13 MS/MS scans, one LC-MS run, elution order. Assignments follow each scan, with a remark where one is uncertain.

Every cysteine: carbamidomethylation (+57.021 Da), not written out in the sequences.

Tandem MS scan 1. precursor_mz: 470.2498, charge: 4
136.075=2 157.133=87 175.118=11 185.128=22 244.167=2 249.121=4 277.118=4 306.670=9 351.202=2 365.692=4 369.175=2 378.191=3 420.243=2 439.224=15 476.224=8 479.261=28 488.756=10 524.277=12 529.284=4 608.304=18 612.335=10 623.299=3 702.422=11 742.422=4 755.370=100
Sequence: HRDHALFVAFAPAEAPK at M+1
Confidence: fairly confident
Bonds covered: 6 of 16 | Organism: Pseudomonas putida
Peak identities: y2 at 244.167, y6++ at 306.670, b6++ at 365.692, b7++ at 439.224, b8++ at 488.756, b9++ at 524.277, y6 at 612.335

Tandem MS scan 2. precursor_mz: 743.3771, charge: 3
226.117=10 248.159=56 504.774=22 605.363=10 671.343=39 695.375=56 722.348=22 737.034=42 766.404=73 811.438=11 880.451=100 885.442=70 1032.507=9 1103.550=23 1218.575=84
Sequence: GTQDLRVDFADKNAGYNLTK at M+2
Confidence: fairly confident
Bonds covered: 9 of 19 | Organism: Pseudomonas putida
Peak identities: y2 at 248.159, y9++ at 504.774, b6 at 671.343, y6 at 695.375, b13-NH3++ at 722.348, precursor-NH3+++ at 737.034, y7 at 766.404, y8 at 880.451, b8 at 885.442, b9 at 1032.507, b10 at 1103.550, b11 at 1218.575

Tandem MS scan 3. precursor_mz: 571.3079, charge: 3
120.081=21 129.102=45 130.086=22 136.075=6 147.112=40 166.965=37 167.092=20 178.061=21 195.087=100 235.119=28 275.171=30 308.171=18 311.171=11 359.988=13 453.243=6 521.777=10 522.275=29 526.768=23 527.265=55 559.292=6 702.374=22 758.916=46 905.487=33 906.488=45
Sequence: GHLWNLRYPLADGAK at M+1
Confidence: fairly confident
Bonds covered: 4 of 14 | Organism: Pseudomonas putida
Peak identities: y1-H2O at 129.102, y1-NH3 at 130.086, Imm-Y at 136.075, y1 at 147.112, a2 at 167.092, b2 at 195.087, y3 at 275.171, b3 at 308.171, y12++ at 702.374, y13++ at 758.916

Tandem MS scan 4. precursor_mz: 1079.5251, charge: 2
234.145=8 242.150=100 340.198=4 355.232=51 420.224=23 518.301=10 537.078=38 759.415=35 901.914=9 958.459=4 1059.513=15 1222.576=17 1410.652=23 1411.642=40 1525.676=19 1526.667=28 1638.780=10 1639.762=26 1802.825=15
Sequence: LQLYLDGMYGNEPNKWSK at M+2
Confidence: confident
Bonds covered: 10 of 17 | Organism: Pseudomonas putida
Peak identities: y2 at 234.145, b2 at 242.150, int PNK at 340.198, b3 at 355.232, y3 at 420.224, b4 at 518.301, y6 at 759.415, y9 at 1059.513, y10 at 1222.576, y12 at 1410.652, y13 at 1525.676, y13 iso1 at 1526.667, y14 at 1638.780

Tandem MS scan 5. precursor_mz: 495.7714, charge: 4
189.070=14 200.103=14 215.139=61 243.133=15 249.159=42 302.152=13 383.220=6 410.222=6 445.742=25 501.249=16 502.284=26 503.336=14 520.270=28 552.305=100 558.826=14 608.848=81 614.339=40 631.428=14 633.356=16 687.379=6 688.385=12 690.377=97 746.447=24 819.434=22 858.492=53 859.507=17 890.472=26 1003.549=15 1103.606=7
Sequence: AQMGIVYIDEIDKISRK at M+1
Confidence: confident
Bonds covered: 8 of 16 | Organism: Pseudomonas putida
Peak identities: int MG at 189.070, b2 at 200.103, int EI-CO at 215.139, int EI at 243.133, int MGI at 302.152, b5 at 501.249, y4 at 503.336, y9++ at 552.305, y10++ at 608.848, y5 at 631.428, y11++ at 690.377, y6 at 746.447, y15++ at 890.472, y9 at 1103.606

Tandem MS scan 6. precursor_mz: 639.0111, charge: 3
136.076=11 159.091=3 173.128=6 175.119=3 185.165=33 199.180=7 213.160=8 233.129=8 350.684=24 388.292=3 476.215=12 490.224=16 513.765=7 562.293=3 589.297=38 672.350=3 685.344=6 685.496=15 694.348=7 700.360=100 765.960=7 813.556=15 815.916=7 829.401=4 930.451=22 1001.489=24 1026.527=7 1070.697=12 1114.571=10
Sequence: VLPAGSYIIATEPLDEAR
Confidence: leaning
Next best: VLPAGSYIIATEPLGEER [doubtful]
Peak identities (first sequence): Imm-Y at 136.076, y1 at 175.119, a2 at 185.165, b2 at 213.160, y6++ at 350.684, int PAGSY at 476.215, y4 at 490.224, int PAGSYI at 589.297, y6 at 700.360, y7 at 829.401, y8 at 930.451, y9 at 1001.489, y10 at 1114.571

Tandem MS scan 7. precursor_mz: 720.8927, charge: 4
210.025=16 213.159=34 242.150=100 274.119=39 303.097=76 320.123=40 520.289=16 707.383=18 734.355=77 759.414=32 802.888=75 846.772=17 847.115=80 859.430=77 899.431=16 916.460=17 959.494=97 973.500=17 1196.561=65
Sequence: LQVHGLTLVSIIHTHAHFDHFLASGK at M+2
Confidence: fairly confident
Bonds covered: 7 of 25 | Organism: Pseudomonas putida
Peak identities: int LV at 213.159, b2 at 242.150, b19+++ at 707.383, y13++ at 734.355, y7 at 759.414, y14++ at 802.888, y23+++ at 846.772, y15++ at 859.430, y17++ at 959.494

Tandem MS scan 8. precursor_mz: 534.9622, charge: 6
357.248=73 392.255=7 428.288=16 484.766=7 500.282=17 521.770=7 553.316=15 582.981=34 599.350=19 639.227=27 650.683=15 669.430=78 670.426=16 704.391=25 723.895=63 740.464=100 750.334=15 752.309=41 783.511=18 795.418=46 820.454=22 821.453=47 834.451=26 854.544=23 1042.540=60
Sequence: LSELAKVEGDVISVQSLKDANVINQHIQR at M+1
Confidence: tentative
Peak identities: b10++ at 521.770, y4 at 553.316, y17+++ at 650.683, y6 at 795.418, b10 at 1042.540

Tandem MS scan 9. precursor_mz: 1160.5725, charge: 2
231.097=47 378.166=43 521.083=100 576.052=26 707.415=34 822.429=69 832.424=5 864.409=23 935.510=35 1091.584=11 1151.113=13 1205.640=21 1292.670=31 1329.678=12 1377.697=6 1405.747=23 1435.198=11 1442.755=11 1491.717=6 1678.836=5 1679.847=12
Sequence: TEFYTDGTLSNGVLN(+0.98)GNLYLK
Confidence: tentative
Next best: TEFYTDGTLSNGVLNGN(+0.98)LYLK [doubtful]
Peak identities (first sequence): b2 at 231.097, b3 at 378.166, y6 at 707.415, y7 at 822.429, y8 at 935.510, y10 at 1091.584, y11 at 1205.640, y12 at 1292.670, y13 at 1405.747, y16 at 1678.836

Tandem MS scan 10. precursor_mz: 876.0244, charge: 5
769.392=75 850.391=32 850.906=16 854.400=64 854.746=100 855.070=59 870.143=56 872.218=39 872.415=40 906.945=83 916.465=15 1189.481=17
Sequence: SNSSARPESLGEYLAHLPLSDEQRAELASCTSFSELHQR at M+3
Confidence: tentative
Peak identities: y6 at 769.392, b16++ at 850.391, y22+++ at 854.400, b17++ at 906.945, y7 at 916.465

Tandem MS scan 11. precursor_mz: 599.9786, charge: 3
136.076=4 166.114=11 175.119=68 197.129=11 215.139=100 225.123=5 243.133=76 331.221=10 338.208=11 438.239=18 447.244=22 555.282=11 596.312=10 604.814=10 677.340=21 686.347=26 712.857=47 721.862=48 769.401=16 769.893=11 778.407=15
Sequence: ELIAYVTDRPGHDRR
Confidence: fairly confident
Bonds covered: 8 of 14 | Organism: Pseudomonas putida | Termini: one end was not made by the enzyme
Peak identities: Imm-Y at 136.076, y2++ at 166.114, y1 at 175.119, a2 at 215.139, b2-H2O at 225.123, b2 at 243.133, y2 at 331.221, b3-H2O at 338.208, y7-H2O++ at 438.239, y7++ at 447.244, y9++ at 555.282, y10++ at 604.814, y11-H2O++ at 677.340, y11++ at 686.347, y12-H2O++ at 712.857, y12++ at 721.862, y13-H2O++ at 769.401, y13-NH3++ at 769.893, y13++ at 778.407

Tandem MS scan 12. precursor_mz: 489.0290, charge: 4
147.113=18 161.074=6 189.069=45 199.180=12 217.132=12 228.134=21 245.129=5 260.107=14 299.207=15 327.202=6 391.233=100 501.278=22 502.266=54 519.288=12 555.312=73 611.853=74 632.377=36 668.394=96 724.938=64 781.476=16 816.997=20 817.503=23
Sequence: MGMALLLISHDLNLVRR at M+1
Confidence: fairly confident
Bonds covered: 7 of 16 | Organism: Pseudomonas putida
Peak identities: a2 at 161.074, b2 at 189.069, int LN at 228.134, int GMA at 260.107, int NLV at 327.202, y9++ at 555.312, y10++ at 611.853, y11++ at 668.394, y12++ at 724.938, y13++ at 781.476, y14++ at 816.997, y14++ iso1 at 817.503

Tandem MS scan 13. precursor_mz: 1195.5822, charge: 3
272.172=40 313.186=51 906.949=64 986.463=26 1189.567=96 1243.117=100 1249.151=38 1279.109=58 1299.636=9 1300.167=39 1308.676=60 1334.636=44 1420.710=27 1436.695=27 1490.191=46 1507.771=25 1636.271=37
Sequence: QAIDSDNNQTGQMLAALTGFAQGTFASKVEVAGDK at M+1
Confidence: tentative
Peak identities: b3 at 313.186, y18++ at 906.949, precursor-NH3+++ at 1189.567, y13 at 1308.676, y28++ at 1420.710, y15 at 1507.771, y32++ at 1636.271

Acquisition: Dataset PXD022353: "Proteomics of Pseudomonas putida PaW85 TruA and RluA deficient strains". Taxon: Pseudomonas putida KT2440. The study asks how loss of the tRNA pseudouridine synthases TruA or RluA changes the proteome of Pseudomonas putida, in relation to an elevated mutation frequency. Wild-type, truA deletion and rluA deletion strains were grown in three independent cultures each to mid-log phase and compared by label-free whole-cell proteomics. Sample conditions: strain: PaW85 (KT2440 isogenic); material: whole cells; genotype: wild type; medium: M9 glucose + casamino acids; time: mid-log phase. Protein cleavage by trypsin. The mass spectrometer was LTQ Orbitrap XL.